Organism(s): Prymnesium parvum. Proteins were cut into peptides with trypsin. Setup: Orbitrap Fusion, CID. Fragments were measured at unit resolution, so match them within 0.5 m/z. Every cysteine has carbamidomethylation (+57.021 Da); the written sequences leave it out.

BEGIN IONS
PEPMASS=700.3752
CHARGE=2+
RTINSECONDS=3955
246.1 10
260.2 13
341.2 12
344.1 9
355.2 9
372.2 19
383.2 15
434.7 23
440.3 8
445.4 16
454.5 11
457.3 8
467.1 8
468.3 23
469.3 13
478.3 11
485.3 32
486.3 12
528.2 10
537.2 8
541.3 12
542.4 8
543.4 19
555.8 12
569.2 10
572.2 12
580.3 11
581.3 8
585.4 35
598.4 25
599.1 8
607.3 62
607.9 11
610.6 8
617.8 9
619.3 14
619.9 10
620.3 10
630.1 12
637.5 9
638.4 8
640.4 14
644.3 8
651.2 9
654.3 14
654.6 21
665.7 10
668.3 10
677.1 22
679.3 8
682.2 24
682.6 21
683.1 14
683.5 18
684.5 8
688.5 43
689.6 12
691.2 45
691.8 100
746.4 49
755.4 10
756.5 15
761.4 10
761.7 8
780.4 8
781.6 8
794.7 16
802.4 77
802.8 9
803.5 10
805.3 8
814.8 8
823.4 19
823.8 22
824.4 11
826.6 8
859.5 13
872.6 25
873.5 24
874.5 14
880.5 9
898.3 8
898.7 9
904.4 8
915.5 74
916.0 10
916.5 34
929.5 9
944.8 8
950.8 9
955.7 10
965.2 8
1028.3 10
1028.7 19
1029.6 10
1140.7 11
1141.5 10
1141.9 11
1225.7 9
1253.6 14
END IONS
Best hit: GSNLLINNEGQLK, secure
Mods: none; Mass error: -7.7 ppm; Cleavages seen: 7 of 12; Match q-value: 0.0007; Species: Prymnesium parvum; Neutral mass: 1398.736 Da
Marked peaks:
ion	m/z
y2	260.2
y4	445.4
y6	688.5
y7	802.4
y8	915.5
y9	1028.7
b4	372.2
b5	485.3
b6	598.4
b12	1253.6
b4-NH3	355.2
b5-NH3	468.3
a5	457.3
precursor-H2O 2+	691.8
b5 isotope	486.3
y6 isotope	689.6
y9 isotope	1029.6